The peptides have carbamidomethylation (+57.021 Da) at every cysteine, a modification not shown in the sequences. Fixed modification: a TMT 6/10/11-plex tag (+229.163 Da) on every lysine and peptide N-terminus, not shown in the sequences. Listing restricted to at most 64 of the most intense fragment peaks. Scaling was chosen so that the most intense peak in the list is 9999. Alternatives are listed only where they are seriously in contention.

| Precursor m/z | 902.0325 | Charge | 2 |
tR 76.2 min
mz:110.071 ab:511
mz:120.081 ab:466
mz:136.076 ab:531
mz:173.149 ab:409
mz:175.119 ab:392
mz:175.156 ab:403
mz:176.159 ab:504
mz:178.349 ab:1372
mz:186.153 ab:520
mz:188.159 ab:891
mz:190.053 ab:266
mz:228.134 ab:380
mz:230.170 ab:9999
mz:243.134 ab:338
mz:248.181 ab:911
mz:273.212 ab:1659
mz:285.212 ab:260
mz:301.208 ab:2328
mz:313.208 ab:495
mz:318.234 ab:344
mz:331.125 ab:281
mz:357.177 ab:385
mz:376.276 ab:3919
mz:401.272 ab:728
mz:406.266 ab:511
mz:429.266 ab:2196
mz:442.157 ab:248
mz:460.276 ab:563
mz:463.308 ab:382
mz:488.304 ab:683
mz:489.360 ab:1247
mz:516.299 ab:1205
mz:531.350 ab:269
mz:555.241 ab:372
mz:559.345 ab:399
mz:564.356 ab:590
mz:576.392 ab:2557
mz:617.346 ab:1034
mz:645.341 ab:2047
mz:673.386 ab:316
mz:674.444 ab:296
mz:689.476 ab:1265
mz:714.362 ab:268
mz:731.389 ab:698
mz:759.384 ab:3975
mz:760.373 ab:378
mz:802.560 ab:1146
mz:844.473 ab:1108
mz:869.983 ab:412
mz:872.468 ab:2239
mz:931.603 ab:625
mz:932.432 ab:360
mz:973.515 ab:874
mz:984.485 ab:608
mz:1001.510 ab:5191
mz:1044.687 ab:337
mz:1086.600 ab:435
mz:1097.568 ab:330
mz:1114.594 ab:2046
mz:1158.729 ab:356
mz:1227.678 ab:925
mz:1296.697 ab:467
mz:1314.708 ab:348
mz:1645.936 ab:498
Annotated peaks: 376.276 -> y1+, 489.360 -> y2+, 576.392 -> y3+, 689.476 -> y4+, 802.560 -> y5+, 931.603 -> y6+, 1044.687 -> y7+, 1158.729 -> y8+, 301.208 -> b1+, 429.266 -> b2+, 516.299 -> b3+, 645.341 -> b4+, 759.384 -> b5+, 872.468 -> b6+, 1001.510 -> b7+, 1114.594 -> b8+, 1227.678 -> b9+, 1314.708 -> b10+, 984.485 -> b7-NH3+, 1097.568 -> b8-NH3+, 1296.697 -> b10-H2O+, 273.212 -> a1+, 401.272 -> a2+, 488.304 -> a3+, 617.346 -> a4+, 731.389 -> a5+, 844.473 -> a6+, 973.515 -> a7+, 1086.600 -> a8+, 228.134 -> internal-NL, 243.134 -> internal-LE, 331.125 -> internal-SEN, 357.177 -> internal-ENL, 230.170 -> tag ion
Peptide matches:
1. AQSENLELLSLK | very strong
Modified residues: only the fixed ones
Molecular formula: C74[13C]8H141N17[15N]2O25
Calculated monoisotopic mass: 1802.0555 Da
Mass error: -2.8 ppm
Bonds covered: 11 of 11
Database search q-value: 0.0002
Stretches of unproven order: none

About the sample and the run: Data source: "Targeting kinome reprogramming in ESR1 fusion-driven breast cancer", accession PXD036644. The study covers Homo sapiens and Mus musculus. The digestion used trypsin. These are HCD spectra acquired on LTQ Orbitrap.